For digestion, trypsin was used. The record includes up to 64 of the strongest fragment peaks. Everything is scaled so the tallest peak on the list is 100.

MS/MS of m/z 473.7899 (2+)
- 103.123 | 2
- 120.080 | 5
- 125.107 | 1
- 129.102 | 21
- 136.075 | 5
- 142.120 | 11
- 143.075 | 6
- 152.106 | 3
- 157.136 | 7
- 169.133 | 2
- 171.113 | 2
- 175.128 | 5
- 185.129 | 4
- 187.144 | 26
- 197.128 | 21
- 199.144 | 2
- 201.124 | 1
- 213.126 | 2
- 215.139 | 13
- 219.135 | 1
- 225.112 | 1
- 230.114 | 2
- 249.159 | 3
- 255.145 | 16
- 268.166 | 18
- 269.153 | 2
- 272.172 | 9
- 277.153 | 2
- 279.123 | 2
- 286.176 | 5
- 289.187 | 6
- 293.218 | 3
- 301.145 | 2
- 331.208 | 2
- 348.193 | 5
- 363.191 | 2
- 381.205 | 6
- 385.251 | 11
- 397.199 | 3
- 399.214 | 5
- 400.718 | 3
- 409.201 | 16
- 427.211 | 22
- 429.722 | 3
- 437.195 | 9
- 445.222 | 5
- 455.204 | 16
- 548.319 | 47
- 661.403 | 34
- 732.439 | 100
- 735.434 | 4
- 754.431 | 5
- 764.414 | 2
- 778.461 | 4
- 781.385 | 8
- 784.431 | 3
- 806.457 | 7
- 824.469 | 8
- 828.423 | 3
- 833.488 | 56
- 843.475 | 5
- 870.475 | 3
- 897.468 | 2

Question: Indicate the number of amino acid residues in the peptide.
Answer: It has 8 residues.

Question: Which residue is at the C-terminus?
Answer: Arginine [R].

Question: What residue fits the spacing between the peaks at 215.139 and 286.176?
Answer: The spacing comes out at 71.037. That corresponds to alanine (A), residue mass 71.037.

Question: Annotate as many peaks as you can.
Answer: y2 at 272.172, y4 at 548.319, y5 at 661.403, y5++ at 331.208, y6 at 732.439, y7 at 833.488, b2 at 215.139, b3 at 286.176, y2-NH3 at 255.145, b2-H2O at 197.128, b3-H2O at 268.166, a2 at 187.144, int. AL at 185.129, int. LY-CO at 249.159, int. LY at 277.153, int. ALY at 348.193, imm Y at 136.075

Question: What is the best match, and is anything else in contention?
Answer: {"ITALYLPR": "near certain"}

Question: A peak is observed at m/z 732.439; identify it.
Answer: You are looking at y6 at m/z 732.439, which corresponds to the last 6 residues (ALYLPR), charge 1+.